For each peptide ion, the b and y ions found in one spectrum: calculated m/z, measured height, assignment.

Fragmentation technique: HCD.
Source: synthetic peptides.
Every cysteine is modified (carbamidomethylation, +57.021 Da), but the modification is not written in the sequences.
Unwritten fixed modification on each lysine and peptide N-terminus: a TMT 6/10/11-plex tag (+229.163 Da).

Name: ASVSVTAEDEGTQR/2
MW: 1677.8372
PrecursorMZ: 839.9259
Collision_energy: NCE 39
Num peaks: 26
175.119 440 y_1
301.207 509 b_1
303.178 90 y_2
388.239 649 b_2
404.225 30 y_3
461.247 549 y_4
487.308 330 b_3
574.340 470 b_4
590.289 999 y_5
673.408 250 b_5
705.316 160 y_6
774.456 200 b_6
834.359 40 y_7
845.493 100 b_7
905.396 70 y_8
974.536 90 b_8
1006.444 130 y_9
1089.562 220 b_9
1105.512 50 y_10
1192.544 180 y_11
1218.605 50 b_10
1275.627 30 b_11
1291.612 70 y_12
1376.674 20 b_12
1378.645 150 y_13
1504.733 50 b_13

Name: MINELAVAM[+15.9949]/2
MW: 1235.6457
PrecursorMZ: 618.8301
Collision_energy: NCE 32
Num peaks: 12
166.053 310 y_1
237.090 410 y_2
336.159 40 y_3
361.211 30 b_1
407.196 10 y_4
474.295 50 b_2
588.338 60 b_3
717.380 529 b_4
830.464 380 b_5
901.501 999 b_6
1000.570 350 b_7
1071.607 100 b_8

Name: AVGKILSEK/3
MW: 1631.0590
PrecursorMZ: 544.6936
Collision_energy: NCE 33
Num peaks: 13
301.207 250 b_1
376.276 999 y_1
400.276 166 b_2
407.781 166 b_4^2
464.323 250 b_5^2
505.318 83 y_2
520.865 333 b_6^2
564.381 166 b_7^2
592.350 333 y_3
616.903 250 y_7^2
628.903 166 b_8^2
666.437 416 y_8^2
705.434 166 y_4

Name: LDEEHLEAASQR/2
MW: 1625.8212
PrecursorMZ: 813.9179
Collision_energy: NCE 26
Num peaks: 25
175.119 519 y_1
343.254 380 b_1
390.210 90 y_3
458.281 999 b_2
461.247 110 y_4
532.284 829 y_5
548.280 150 b_7^2
583.798 160 b_8^2
587.324 260 b_3
619.317 160 b_9^2
642.794 70 y_11^2
661.326 210 y_6
716.366 470 b_4
726.862 130 b_11^2
774.410 200 y_7
853.425 240 b_5
911.469 500 y_8
966.509 190 b_6
1040.512 330 y_9
1095.552 609 b_7
1166.589 180 b_8
1169.555 739 y_10
1237.626 130 b_9
1284.582 300 y_11
1452.717 270 b_11

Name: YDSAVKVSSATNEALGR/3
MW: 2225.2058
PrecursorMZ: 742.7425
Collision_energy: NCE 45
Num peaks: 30
175.119 959 y_1
232.140 210 y_2
345.224 140 y_3
393.234 280 b_1
416.262 579 y_4
508.260 999 b_2
545.304 150 y_5
561.832 519 b_6^2
595.292 539 b_3
611.366 210 b_7^2
654.882 180 b_8^2
659.347 140 y_6
666.330 749 b_4
698.398 210 b_9^2
731.415 80 y_12^2
733.916 190 b_10^2
760.395 140 y_7
765.398 500 b_5
780.949 40 y_13^2
784.440 360 b_11^2
831.432 170 y_8
841.462 200 b_12^2
859.984 100 y_15^2
905.983 80 b_13^2
917.497 70 y_16^2
918.464 210 y_9
1005.496 490 y_10
1026.554 50 b_16^2
1104.564 360 y_11
1461.822 70 y_12

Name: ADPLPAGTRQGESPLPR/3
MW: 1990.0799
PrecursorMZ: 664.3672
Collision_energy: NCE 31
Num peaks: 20
175.119 60 y_1
272.172 40 y_2
301.207 40 b_1
416.234 619 b_2
482.309 20 y_4
513.287 30 b_3
554.819 50 b_9^2
569.341 130 y_5
626.371 110 b_4
683.365 40 y_13^2
698.383 20 y_6
711.881 150 b_12^2
755.405 90 y_7
788.434 999 y_15^2
794.461 20 b_6
845.947 40 y_16^2
851.482 10 b_7
860.465 160 b_15^2
883.463 50 y_8
908.991 20 b_16^2

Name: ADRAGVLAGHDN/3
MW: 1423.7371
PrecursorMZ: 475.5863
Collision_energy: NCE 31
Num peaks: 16
133.061 50 y_1
248.088 100 y_2
286.671 20 b_3^2
385.147 20 y_3
400.235 20 b_6^2
416.234 30 b_2
442.168 20 y_4
456.777 70 b_7^2
492.295 120 b_8^2
505.262 10 y_10^2
513.205 20 y_5
520.806 999 b_9^2
589.336 150 b_10^2
626.289 20 y_6
646.849 50 b_11^2
1040.605 30 b_9

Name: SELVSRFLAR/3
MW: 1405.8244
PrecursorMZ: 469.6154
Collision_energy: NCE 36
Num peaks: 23
175.119 699 y_1
246.156 140 y_2
253.658 10 y_4^2
317.202 80 b_1
331.708 40 y_5^2
359.240 170 y_3
375.224 60 y_6^2
424.759 40 y_7^2
446.245 919 b_2
451.269 350 b_6^2
481.301 360 y_8^2
506.309 500 y_4
524.803 200 b_7^2
545.822 90 y_9^2
559.329 999 b_3
581.345 370 b_8^2
616.864 440 b_9^2
658.397 270 b_4
745.429 70 b_5
749.442 20 y_6
848.510 10 y_7
1048.599 30 b_7
1161.683 10 b_8

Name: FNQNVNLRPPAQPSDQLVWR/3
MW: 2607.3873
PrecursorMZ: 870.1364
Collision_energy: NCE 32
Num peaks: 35
175.119 289 y_1
361.198 53 y_2
377.239 158 b_1
460.267 26 y_3
491.282 79 b_2
608.343 683 b_8^2
619.340 105 b_3
648.838 26 y_11^2
697.365 447 y_12^2
701.409 683 y_5
705.396 26 b_10^2
733.383 131 b_4
740.915 53 b_11^2
775.415 53 y_13^2
804.944 315 b_12^2
816.436 79 y_6
831.957 53 y_14^2
832.451 158 b_5
888.979 105 y_15^2
896.986 53 b_14^2
938.513 79 y_16^2
946.494 158 b_6
954.500 999 b_15^2
995.534 105 y_17^2
1000.521 184 y_8
1018.529 263 b_16^2
1059.578 210 b_7
1075.071 315 b_17^2
1116.585 342 y_19^2
1124.605 342 b_18^2
1199.617 79 y_10
1215.680 53 b_8
1217.645 184 b_19^2
1296.670 53 y_11
1393.722 447 y_12

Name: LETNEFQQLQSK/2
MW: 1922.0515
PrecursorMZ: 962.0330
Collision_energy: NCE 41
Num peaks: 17
343.254 729 b_1
376.276 519 y_1
463.308 759 y_2
472.297 979 b_2
573.345 400 b_3
591.366 529 y_3
687.387 549 b_4
704.450 370 y_4
816.430 999 b_5
832.509 210 y_5
960.568 100 y_6
963.498 450 b_6
1091.557 460 b_7
1107.636 90 y_7
1219.616 270 b_8
1332.700 90 b_9
1350.721 40 y_9